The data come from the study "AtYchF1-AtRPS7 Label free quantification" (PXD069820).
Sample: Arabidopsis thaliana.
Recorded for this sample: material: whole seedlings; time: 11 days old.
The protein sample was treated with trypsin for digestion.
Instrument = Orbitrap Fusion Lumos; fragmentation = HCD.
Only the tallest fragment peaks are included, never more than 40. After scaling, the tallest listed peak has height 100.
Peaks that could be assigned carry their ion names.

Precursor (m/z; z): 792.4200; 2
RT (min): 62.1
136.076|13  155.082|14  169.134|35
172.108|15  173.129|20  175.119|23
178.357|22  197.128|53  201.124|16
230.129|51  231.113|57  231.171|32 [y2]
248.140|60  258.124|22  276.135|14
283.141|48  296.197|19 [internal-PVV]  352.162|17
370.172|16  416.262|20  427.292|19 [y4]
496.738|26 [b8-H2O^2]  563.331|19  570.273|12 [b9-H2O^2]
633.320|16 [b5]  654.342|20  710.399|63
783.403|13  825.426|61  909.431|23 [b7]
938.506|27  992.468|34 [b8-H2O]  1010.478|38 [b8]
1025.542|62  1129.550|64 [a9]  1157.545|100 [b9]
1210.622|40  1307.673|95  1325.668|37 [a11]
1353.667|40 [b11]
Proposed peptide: RMPTFFETFPVVL
Reliability: fairly high
Modifications: none | Calculated monoisotopic mass: 1582.8218 Da | Precursor error: +2.3 ppm | Organism: Arabidopsis thaliana | Measured neutral mass: 1582.825 Da | Peptide ends: one end was not made by the enzyme